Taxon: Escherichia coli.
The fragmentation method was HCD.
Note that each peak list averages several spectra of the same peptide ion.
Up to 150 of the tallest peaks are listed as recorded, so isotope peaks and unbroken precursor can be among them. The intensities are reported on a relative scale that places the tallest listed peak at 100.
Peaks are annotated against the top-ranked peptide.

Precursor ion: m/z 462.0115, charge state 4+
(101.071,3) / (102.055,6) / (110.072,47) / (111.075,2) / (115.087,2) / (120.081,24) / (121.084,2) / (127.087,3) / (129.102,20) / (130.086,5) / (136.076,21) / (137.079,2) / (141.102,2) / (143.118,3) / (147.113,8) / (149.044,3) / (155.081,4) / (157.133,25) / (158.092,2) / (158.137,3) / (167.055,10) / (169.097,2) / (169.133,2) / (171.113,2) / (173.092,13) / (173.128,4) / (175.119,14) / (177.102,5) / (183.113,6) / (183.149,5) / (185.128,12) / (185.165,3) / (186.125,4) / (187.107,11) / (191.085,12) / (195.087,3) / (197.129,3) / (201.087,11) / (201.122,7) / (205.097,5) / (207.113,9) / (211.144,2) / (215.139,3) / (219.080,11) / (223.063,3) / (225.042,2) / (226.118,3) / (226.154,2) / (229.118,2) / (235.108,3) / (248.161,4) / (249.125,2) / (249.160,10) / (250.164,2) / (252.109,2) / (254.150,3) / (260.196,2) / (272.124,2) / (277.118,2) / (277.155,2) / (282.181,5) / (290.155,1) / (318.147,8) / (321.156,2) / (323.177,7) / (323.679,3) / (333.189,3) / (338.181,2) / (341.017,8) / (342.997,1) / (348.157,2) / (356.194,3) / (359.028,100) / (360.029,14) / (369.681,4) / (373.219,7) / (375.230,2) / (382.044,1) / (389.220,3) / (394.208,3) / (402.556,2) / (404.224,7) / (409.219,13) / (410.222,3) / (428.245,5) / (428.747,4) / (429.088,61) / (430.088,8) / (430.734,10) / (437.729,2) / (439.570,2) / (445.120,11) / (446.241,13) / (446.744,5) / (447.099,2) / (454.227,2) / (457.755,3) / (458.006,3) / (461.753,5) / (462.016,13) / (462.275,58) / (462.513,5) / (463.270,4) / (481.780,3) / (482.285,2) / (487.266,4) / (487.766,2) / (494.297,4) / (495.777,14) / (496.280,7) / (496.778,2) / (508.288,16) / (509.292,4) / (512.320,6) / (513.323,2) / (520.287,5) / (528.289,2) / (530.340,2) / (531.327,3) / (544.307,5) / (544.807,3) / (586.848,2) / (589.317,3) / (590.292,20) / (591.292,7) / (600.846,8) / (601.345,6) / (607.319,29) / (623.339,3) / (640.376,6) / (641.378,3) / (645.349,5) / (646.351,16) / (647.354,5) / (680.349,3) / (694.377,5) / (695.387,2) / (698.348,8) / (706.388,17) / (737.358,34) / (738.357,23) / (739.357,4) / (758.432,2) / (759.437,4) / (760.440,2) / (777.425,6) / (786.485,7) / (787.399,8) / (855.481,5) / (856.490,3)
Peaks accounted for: imm Q = 101.071; imm E = 102.055; imm H = 110.072; imm H iso1 = 111.075; b2-NH3²⁺ = 127.087; imm Y = 136.076; imm Y iso1 = 137.079; y1-NH3 = 158.092; y1 = 175.119; y2-NH3 = 321.156; y5²⁺ = 323.177; y5²⁺ iso1 = 323.679; y2 = 338.181; b6²⁺ = 389.220; y10³⁺ = 402.556; y3 = 409.219; y3 iso1 = 410.222; y7²⁺ = 428.245; y7²⁺ iso1 = 428.747; b7-NH3²⁺ = 437.729; b7²⁺ = 446.241; b7²⁺ iso1 = 446.744; precursor-NH3⁴⁺ = 457.755; precursor-NH3⁴⁺ iso1 = 458.006; precursor⁴⁺ = 462.016; b8-NH3²⁺ = 487.266; b8-NH3²⁺ iso1 = 487.766; b8²⁺ = 495.777; b8²⁺ iso1 = 496.280; b8²⁺ iso2 = 496.778; y4 = 508.288; y4 iso1 = 509.292; b4 = 512.320; b4 iso1 = 513.323; b9²⁺ = 544.307; b9²⁺ iso1 = 544.807; b10²⁺ = 600.846; b10²⁺ iso1 = 601.345; b5 = 640.376; b5 iso1 = 641.378; y5 = 645.349; y6 = 758.432; b6 = 777.425; y7 = 855.481; y7 iso1 = 856.490
Assignment: RLIEQHNVPLHVAYR (high, 99%)
Calculated mass: 1844.0169 Da
Cleavages seen: 11 of 14
From protein: Adenine deaminase (ade, P31441)
Location: 303-317
Order not fixed by the main ion series: R1-E4